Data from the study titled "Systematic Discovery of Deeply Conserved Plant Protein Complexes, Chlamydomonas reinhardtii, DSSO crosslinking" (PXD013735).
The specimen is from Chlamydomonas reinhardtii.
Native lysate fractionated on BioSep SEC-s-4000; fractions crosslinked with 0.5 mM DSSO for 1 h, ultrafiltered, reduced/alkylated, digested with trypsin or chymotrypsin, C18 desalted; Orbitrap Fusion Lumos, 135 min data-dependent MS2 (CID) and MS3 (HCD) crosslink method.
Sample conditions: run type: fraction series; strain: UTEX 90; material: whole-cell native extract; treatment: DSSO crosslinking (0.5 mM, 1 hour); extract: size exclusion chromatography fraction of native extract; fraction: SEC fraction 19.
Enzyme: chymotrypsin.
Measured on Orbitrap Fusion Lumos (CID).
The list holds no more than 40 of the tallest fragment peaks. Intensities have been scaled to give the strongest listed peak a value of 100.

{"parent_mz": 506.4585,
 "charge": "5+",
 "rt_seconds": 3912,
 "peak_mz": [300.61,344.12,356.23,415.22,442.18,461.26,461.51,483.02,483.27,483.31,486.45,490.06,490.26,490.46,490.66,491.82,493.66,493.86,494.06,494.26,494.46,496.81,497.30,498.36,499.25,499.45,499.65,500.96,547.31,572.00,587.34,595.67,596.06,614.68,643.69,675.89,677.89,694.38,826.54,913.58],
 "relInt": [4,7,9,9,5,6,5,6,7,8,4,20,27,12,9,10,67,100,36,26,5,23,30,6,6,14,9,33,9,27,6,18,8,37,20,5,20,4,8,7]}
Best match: M[Oxidation]AHDESGALRVGDFVRLDGTRPL
Confidence: 60%
Neutral mass: 2527.256 Da
Identified fragments: 493.86 [precursor-CH4SO^5 iso1]; 493.66 [precursor-CH4SO^5]; 614.68 [y17^3]; 494.06 [precursor-CH4SO^5 iso2]; 572.00 [y15^3]; 494.26 [precursor-CH4SO^5 iso3]; 643.69 [y18^3]; 595.67 [y16^3]; 344.12 [b6^2]; 587.34 [y10^2]; 300.61 [b5^2]